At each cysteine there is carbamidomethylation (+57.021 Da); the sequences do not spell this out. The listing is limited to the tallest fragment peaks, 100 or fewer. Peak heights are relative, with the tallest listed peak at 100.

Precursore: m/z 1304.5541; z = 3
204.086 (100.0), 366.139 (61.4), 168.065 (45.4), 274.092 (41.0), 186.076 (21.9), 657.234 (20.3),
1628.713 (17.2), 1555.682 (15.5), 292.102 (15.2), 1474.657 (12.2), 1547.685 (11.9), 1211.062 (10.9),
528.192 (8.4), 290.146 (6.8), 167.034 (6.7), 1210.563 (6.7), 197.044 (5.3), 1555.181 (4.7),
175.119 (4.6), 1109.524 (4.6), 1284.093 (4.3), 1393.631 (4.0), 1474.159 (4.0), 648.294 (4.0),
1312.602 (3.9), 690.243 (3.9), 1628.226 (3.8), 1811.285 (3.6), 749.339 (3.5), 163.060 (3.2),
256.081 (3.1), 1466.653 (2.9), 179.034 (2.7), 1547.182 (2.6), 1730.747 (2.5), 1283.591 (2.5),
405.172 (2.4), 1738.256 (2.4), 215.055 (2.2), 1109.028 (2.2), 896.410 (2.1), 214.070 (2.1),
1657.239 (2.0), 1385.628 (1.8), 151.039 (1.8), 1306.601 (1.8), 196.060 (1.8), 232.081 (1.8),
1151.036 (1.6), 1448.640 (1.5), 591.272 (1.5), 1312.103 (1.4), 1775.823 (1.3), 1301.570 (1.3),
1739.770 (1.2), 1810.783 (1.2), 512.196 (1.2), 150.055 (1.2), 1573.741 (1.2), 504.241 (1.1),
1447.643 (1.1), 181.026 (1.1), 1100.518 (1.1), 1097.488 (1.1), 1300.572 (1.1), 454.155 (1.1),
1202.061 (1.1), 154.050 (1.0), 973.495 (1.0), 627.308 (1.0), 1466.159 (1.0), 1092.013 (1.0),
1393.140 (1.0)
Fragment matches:
y1+ +R 175.119
y2+ +D 290.146
y3+ +D 405.172
y4+ +V 504.241
y5+ +S 591.272
y6+ +G 648.294
y7+ +T 749.339
y8+ +F 896.410
y10+ +SN 1097.488
b11+ 973.495
b8-H2O+ 627.308
ox HexNAc-2H2O 168.065
ox HexNAc-H2O 186.076
ox HexNAc 204.086
ox NeuAc-H2O 274.092
ox NeuAc 292.102
ox HexHexNAc 366.139
ox HexHexNAcFuc 512.196
ox Hex2HexNAc 528.192
ox HexHexNAcNeuAc 657.234
Y0++ 1109.028
Y1++ 1210.563
Y1+Fuc++ 1283.591
Y2++ 1312.103
Y3++ 1393.140
Y4++ 1474.159
Y5++ 1555.181
Y0++ isotope 1109.524
Y1++ isotope 1211.062
Y1+Fuc++ isotope 1284.093
Y2++ isotope 1312.602
Y4++ isotope 1474.657
Y5++ isotope 1555.682
Proposed peptides:
1) SLGSGGSVSQLFSN[+1694.6027]FTGSVDDR: fairly confident
Mods: an N-glycan of composition HexNAc3Hex4Fuc1NeuAc1 on N14 | Mass error: +0.8 ppm | Bonds covered: 10 of 21 | Precursor neutral mass: 3910.640 Da | Order not shown by the fragments: S1-L11, S13-N14

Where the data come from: Digestion protease: trypsin. Peptide fragmentation: HCD.